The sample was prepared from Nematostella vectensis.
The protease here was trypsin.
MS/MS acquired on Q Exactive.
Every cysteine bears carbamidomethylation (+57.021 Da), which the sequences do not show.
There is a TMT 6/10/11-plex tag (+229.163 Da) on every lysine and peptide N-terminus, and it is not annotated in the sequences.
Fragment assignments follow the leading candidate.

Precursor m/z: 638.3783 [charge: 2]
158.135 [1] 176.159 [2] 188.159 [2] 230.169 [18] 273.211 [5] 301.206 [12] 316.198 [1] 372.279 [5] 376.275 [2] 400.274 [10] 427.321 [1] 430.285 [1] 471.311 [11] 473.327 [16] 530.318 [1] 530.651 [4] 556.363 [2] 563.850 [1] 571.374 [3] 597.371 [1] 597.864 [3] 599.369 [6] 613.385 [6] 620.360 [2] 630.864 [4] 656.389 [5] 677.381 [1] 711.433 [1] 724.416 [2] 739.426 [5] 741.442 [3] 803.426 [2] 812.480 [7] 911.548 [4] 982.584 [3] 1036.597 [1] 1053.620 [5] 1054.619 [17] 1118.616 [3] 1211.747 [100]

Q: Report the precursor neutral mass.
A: The calculation (m/z − 1.00728) × 2 returns 1274.742 Da.

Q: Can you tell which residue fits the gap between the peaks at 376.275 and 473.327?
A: The separation is 97.052, consistent with proline (P) at residue mass 97.053.

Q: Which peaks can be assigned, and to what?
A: 230.169 -> tag ion, 473.327 -> y2, 301.206 -> b1, 471.311 -> b3, 400.274 -> b2, 812.480 -> y6-64, 613.385 -> y4-64, 599.369 -> b4, 656.389 -> b5, 739.426 -> b6-64, 273.211 -> a1, 372.279 -> a2, 911.548 -> y7-64, 741.442 -> y5-64, 571.374 -> a4, 376.275 -> y1, 556.363 -> y3-64, 620.360 -> y3, 803.426 -> b6, 677.381 -> y4

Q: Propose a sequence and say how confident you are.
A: AVAQGM(+15.99)PK 99%